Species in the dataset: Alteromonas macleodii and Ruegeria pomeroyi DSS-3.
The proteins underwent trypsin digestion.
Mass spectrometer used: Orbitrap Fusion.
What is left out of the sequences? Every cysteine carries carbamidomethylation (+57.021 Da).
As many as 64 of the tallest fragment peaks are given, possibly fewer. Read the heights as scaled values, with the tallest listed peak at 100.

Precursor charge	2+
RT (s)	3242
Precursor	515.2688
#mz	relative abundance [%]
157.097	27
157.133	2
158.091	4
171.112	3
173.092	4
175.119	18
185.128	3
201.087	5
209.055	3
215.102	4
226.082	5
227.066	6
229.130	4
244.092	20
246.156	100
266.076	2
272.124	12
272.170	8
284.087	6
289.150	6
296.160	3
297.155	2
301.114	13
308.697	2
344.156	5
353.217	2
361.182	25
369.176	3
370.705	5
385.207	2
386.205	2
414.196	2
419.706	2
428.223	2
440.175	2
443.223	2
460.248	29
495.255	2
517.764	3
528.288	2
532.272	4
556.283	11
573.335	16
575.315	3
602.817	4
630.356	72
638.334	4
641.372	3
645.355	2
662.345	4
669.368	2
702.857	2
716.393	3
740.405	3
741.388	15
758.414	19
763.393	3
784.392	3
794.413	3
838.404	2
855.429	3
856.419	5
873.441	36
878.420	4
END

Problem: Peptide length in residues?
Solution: It has 10 residues.

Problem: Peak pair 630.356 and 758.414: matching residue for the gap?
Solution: Peak-to-peak difference 128.058; matches glutamine (Q), residue mass 128.059.

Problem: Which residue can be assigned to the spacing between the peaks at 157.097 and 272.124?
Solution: Spacing 115.027 -> aspartate (D), residue mass 115.027.

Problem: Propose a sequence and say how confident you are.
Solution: GVDQGLVDAR
Match probability: 99%
Competing matches: none

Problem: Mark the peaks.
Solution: 246.16 y2 | 630.36 y6 | 873.44 y8 | 460.25 y4 | 157.10 b2 | 361.18 y3 | 244.09 int. DQ | 758.41 y7 | 175.12 y1 | 573.34 y5 | 741.39 y7-NH3 | 301.11 int. DQG | 272.12 b3 | 370.71 y7-H2O 2+ | 344.16 y3-NH3 | 856.42 y8-NH3 | 229.13 y2-NH3 | 158.09 y1-NH3 | 215.10 int. VD | 740.41 y7-H2O | 171.11 int. GL | 428.22 y8-H2O 2+ | 443.22 y4-NH3 | 385.21 int. GLVD | 440.18 b5-NH3 | 414.20 int. DQGL
Apparently also in the isolation window: RAAEAGIDTSDTALR [z=3] - 556.28 b6 | 575.32 y5 | 662.35 y6 | 669.37 b7 | 763.39 y7 | 784.39 b8 | 878.42 y8